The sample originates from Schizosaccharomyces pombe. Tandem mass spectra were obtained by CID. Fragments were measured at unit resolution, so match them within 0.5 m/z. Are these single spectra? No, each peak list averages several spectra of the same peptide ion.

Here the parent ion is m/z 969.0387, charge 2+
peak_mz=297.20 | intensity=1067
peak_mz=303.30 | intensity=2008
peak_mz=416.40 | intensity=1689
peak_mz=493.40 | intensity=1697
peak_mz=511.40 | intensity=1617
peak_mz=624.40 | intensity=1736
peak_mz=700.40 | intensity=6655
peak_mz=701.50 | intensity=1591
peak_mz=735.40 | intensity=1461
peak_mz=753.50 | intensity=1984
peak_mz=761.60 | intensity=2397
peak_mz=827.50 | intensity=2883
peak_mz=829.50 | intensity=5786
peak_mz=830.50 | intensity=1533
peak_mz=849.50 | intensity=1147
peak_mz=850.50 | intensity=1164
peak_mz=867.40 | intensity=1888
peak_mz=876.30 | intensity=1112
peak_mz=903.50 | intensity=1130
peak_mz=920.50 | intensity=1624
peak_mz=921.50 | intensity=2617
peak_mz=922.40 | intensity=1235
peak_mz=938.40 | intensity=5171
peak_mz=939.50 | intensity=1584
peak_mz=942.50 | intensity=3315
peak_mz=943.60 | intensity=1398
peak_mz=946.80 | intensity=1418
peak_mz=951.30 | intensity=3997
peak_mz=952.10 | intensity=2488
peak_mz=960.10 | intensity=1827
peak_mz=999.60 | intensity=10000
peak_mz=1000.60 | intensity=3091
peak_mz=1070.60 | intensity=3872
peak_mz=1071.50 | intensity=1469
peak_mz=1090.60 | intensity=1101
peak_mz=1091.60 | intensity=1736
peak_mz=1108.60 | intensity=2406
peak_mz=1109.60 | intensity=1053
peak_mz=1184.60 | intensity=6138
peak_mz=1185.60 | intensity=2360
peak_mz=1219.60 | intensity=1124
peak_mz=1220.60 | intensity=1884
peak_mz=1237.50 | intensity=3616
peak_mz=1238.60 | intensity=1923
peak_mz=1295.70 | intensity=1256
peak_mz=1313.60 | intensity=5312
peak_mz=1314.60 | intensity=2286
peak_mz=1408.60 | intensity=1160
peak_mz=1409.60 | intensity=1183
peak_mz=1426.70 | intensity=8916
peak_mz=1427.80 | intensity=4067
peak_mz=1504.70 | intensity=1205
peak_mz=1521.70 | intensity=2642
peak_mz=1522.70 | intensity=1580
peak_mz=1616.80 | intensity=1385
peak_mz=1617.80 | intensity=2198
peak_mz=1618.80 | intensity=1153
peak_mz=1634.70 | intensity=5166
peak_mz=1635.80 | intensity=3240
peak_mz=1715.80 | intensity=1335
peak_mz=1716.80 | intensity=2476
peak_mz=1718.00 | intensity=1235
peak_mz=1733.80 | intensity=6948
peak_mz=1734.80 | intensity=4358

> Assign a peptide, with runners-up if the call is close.
1. PAQTILENAGLEGNLIVGK [99%]

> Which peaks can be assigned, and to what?
mz,ion
700.40,y7
829.50,y8
942.50,y9
999.60,y10
1070.60,y11
1184.60,y12
1313.60,y13
1426.70,y14
297.20,b3
624.40,b6
867.40,b8
938.40,b9
1108.60,b11
1237.50,b12
1408.60,b14
1521.70,b15
1634.70,b16
1733.80,b17
1295.70,y13-H2O
735.40,b7-H2O
849.50,b8-H2O
850.50,b8-NH3
1090.60,b11-H2O
1091.60,b11-NH3
1219.60,b12-H2O
1220.60,b12-NH3
1504.70,b15-NH3
1616.80,b16-H2O
1617.80,b16-NH3
1715.80,b17-H2O
1716.80,b17-NH3
511.40,b5 or y5-H2O
920.50,y18++ or b9-H2O
960.10,parent-H2O++
701.50,y7 isotope
830.50,y8 isotope
939.50,b9 isotope
943.60,y9 isotope
1000.60,y10 isotope
1071.50,y11 isotope
1109.60,b11 isotope
1185.60,y12 isotope
1238.60,b12 isotope
1314.60,y13 isotope
1427.80,y14 isotope
1522.70,b15 isotope
1618.80,b16-NH3 isotope
1635.80,b16 isotope
1718.00,b17-NH3 isotope
1734.80,b17 isotope

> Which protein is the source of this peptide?
Heat shock protein 60, mitochondrial (hsp60, Q09864), residues 482 to 500.

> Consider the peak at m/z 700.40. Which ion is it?
mz=700.40; ion=y7; description=the last 7 residues (GNLIVGK), charge 1+

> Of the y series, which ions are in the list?
y7, y8, y9, y10, y11, y12, y13 and y14.